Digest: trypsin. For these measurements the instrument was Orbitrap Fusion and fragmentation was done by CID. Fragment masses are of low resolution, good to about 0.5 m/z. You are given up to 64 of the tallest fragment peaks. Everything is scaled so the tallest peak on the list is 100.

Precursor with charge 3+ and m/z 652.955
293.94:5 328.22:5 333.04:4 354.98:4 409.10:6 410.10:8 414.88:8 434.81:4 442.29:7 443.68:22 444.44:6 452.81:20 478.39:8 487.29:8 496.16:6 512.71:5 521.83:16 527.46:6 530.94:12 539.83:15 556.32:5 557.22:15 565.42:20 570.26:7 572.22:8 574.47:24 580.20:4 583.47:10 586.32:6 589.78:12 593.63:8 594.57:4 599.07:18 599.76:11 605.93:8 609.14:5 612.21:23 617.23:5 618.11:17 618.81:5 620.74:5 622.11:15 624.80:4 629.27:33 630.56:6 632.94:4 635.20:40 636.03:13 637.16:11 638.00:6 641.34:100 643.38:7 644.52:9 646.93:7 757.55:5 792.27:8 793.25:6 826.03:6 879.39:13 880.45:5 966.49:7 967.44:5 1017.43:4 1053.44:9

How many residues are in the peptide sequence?
The peptide is 18 residues long.

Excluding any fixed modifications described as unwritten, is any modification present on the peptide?
The answer is yes: a TMTpro tag on the N-terminus.

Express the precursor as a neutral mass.
The expression (m/z − 1.00728) × 3 evaluates to 1955.843 Da.

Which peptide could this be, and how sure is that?
* (+304.21)-HGSSSGSSSSYGQHGSGS (almost certain)

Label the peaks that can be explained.
442.29: b1, 452.81: b7^2+, 527.46: y11^2+, 530.94: b9-H2O^2+, 539.83: b9^2+, 572.22: y6, 574.47: b10-H2O^2+, 583.47: b10^2+, 586.32: b3, 599.07: b16^3+ or y13^2+, 612.21: y7-NH3 or b17-H2O^3+, 618.11: b17^3+, 629.27: y7, 757.55: b13^2+, 792.27: y8, 826.03: b14^2+, 879.39: y9, 880.45: y9 isotope, 966.49: y10, 967.44: y10 isotope, 1053.44: y11